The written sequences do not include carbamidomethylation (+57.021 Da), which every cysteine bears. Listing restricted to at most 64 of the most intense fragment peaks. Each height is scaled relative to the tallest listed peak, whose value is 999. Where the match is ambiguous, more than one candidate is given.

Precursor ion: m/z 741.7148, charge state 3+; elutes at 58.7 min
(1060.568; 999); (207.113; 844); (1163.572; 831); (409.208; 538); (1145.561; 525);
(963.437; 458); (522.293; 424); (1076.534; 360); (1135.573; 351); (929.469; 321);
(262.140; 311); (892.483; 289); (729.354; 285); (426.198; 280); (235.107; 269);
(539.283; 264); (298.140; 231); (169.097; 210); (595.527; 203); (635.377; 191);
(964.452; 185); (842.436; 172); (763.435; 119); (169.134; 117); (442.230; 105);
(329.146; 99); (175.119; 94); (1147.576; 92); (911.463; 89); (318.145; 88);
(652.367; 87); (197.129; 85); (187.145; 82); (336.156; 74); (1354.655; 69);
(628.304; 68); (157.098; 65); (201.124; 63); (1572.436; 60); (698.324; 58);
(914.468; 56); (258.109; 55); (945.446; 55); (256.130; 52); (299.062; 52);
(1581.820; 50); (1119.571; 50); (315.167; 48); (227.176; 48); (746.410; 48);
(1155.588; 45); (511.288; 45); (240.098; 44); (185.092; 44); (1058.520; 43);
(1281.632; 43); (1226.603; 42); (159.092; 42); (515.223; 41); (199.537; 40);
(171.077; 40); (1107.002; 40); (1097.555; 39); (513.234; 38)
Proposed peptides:
  AYTINREDLSPAEQIIFDK	99%
Elemental formula: C99H155N25O33
Theoretical neutral mass: 2222.1219 Da
Error: +0.3 ppm
Share of listed intensity explained: 72%
Backbone bonds with an ion: 10 of 18
Protein match: Polypeptide N-acetylgalactosaminyltransferase (A0A3Q0KBU6)
Protein's organism: Schistosoma mansoni
Peak assignments:
(1060.568; 999) <y9>; (207.113; 844) <a2>; (1163.572; 831) <b10>; (409.208; 538) <y3>; (1145.561; 525) <b10-H2O>;
(963.437; 458) <n/a>; (522.293; 424) <y4>; (1076.534; 360) <b9>; (1135.573; 351) <a10>; (929.469; 321) <n/a>;
(262.140; 311) <y2>; (892.483; 289) <y7>; (729.354; 285) <n/a>; (426.198; 280) <internal PAEQ>; (235.107; 269) <b2>;
(539.283; 264) <internal PAEQI>; (298.140; 231) <internal PAE>; (169.097; 210) <internal PA>; (595.527; 203) <n/a>; (635.377; 191) <y5>;
(964.452; 185) <n/a>; (842.436; 172) <n/a>; (763.435; 119) <y6>; (169.134; 117) <n/a>; (442.230; 105) <internal AEQI>;
(329.146; 99) <internal AEQ>; (175.119; 94) <n/a>; (1147.576; 92) <n/a>; (911.463; 89) <n/a>; (318.145; 88) <b3-H2O>;
(652.367; 87) <internal PAEQII>; (197.129; 85) <n/a>; (187.145; 82) <n/a>; (336.156; 74) <b3>; (1354.655; 69) <n/a>;
(628.304; 68) <n/a>; (157.098; 65) <internal SP-CO>; (201.124; 63) <internal LS>; (1572.436; 60) <n/a>; (698.324; 58) <n/a>;
(914.468; 56) <n/a>; (258.109; 55) <internal EQ>; (945.446; 55) <b8-H2O>; (256.130; 52) <internal SPA>; (299.062; 52) <n/a>;
(1581.820; 50) <n/a>; (1119.571; 50) <n/a>; (315.167; 48) <n/a>; (227.176; 48) <internal II>; (746.410; 48) <y6-NH3>;
(1155.588; 45) <n/a>; (511.288; 45) <n/a>; (240.098; 44) <internal EQ-H2O>; (185.092; 44) <internal SP>; (1058.520; 43) <b9-H2O>;
(1281.632; 43) <n/a>; (1226.603; 42) <n/a>; (159.092; 42) <n/a>; (515.223; 41) <internal NRED>; (199.537; 40) <n/a>;
(171.077; 40) <n/a>; (1107.002; 40) <n/a>; (1097.555; 39) <n/a>; (513.234; 38) <n/a>

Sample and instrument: The origin of the sample is Schistosoma mansoni. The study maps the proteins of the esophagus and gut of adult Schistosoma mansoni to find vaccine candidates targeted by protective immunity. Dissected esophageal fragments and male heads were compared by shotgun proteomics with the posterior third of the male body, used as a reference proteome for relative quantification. Recorded for this sample: material: esophageal fragment; time: adult, 45 days after mouse infection. For digestion, trypsin was used.